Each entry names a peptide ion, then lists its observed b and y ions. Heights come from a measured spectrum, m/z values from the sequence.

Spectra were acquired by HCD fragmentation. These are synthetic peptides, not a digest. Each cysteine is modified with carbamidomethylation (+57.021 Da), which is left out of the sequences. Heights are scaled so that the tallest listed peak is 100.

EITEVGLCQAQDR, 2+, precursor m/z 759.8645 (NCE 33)
175.119 14 y1+
243.134 13 b2+
290.146 5 y2+
344.182 6 b3+
389.169 2 y6++
418.204 6 y3+
445.711 1 y7++
473.224 8 b4+
474.222 1 y8++
489.242 9 y4+
523.756 3 y9++
572.293 1 b5+
617.300 10 y5+
629.314 2 b6+
777.331 31 y6+
890.415 13 y7+
947.436 100 y8+
1046.505 30 y9+
1175.547 12 y10+
1276.595 19 y11+

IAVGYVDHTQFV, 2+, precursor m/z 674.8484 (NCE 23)
118.086 10 y1+
185.128 84 b2+
265.155 51 y2+
284.197 23 b3+
341.218 10 b4+
504.282 11 b5+
542.775 21 b10++
582.788 41 y10++
616.309 46 b11++
618.306 11 y11++
746.347 23 y6+
845.415 41 y7+
1008.479 28 y8+
1065.500 100 y9+
1084.542 89 b10+
1164.568 72 y10+
1235.605 28 y11+

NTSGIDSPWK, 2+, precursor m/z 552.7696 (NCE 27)
147.113 5 y1+
216.098 47 b2+
303.130 3 b3+
333.192 3 y2+
360.151 3 b4+
430.245 12 y3+
445.224 3 y8++
473.235 2 b5+
495.748 4 y9++
517.277 16 y4+
632.304 26 y5+
745.388 8 y6+
802.409 50 y7+
889.441 100 y8+
990.489 4 y9+

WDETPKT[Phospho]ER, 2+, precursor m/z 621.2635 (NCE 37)
175.119 100 y1+
302.114 95 b2+
304.162 97 y2+
355.665 33 y5++
431.156 48 b3+
710.323 52 y5+
811.371 10 y6+
1055.441 8 y8+

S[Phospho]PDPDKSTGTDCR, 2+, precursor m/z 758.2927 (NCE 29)
265.058 1 b2+
335.150 12 y2+
380.085 1 b3+
462.714 1 y8++
568.754 26 y10++
608.246 1 y5+
626.267 6 y11++
674.794 22 y12++
709.293 100 y6+
796.325 4 y7+
924.420 2 y8+
1136.500 6 y10+
1181.436 2 b11+

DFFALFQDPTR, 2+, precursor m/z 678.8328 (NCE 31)
175.119 6 y1+
263.103 58 b2+
373.219 58 y3+
382.190 3 y6++
410.171 62 b3+
438.732 3 y7++
474.251 1 y8++
481.208 42 b4+
488.246 19 y4+
547.785 3 y9++
594.292 9 b5+
616.305 39 y5+
741.361 1 b6+
763.373 100 y6+
876.457 63 y7+
947.495 60 y8+
1094.563 21 y9+